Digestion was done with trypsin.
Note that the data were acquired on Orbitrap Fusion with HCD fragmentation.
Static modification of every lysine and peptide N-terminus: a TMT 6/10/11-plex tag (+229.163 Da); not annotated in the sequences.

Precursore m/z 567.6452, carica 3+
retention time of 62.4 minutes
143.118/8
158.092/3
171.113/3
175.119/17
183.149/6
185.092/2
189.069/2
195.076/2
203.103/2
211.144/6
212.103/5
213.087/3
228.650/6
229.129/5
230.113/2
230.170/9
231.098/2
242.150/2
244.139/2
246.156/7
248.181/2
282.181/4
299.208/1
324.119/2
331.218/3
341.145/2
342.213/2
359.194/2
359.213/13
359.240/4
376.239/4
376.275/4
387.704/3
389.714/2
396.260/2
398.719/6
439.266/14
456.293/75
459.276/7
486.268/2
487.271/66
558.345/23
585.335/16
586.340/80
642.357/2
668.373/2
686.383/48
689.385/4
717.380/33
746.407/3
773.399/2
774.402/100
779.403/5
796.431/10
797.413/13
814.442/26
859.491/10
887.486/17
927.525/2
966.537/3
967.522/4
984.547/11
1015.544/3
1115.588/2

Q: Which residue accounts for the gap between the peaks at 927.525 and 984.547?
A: Gap: 57.022 | Match: glycine (G) | Residue mass: 57.021

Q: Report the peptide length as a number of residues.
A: It contains 13 residues.

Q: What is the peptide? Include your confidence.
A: EQVMGLQTEPLAR, 0.99

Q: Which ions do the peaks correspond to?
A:
- 774.402: b5
- 586.340: b3
- 456.293: y4
- 487.271: b2
- 686.383: y6
- 717.380: b4
- 814.442: y7
- 558.345: a3
- 175.119: y1
- 887.486: b6
- 585.335: y5
- 439.266: y4-NH3
- 359.213: b1
- 797.413: y7-NH3
- 984.547: y9
- 859.491: a6
- 796.431: y7-H2O
- 230.170: whole tag
- 143.118: internal GL-CO
- 459.276: a2
- 246.156: y2
- 398.719: y7-H2O²⁺
- 228.650: y4²⁺
- 183.149: internal PL-CO
- 211.144: internal PL
- 212.103: internal QT-H2O
- 229.129: y2-NH3
- 359.240: y3
- 689.385: a4
- 282.181: internal PLA
- 967.522: y9-NH3
- 213.087: internal TE-H2O
- 171.113: internal GL
- 746.407: a5
- 966.537: y9-H2O
- 158.092: y1-NH3
- 1015.544: b7
- 331.218: a1
- 231.098: internal TE
- 203.103: internal TE-CO
- 342.213: y3-NH3
- 927.525: y8
- 242.150: internal LQ
- 189.069: internal MG
- 1115.588: y10
- 230.113: internal QT
- 668.373: y6-H2O

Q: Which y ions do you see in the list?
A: y1, y2, y3, y4, y5, y6, y7, y8, y9 and y10.

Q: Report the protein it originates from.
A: Probable pseudouridine-5'-phosphatase (Gs1l, Q94529), residues 48 to 60.

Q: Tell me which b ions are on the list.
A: b1, b2, b3, b4, b5, b6 and b7.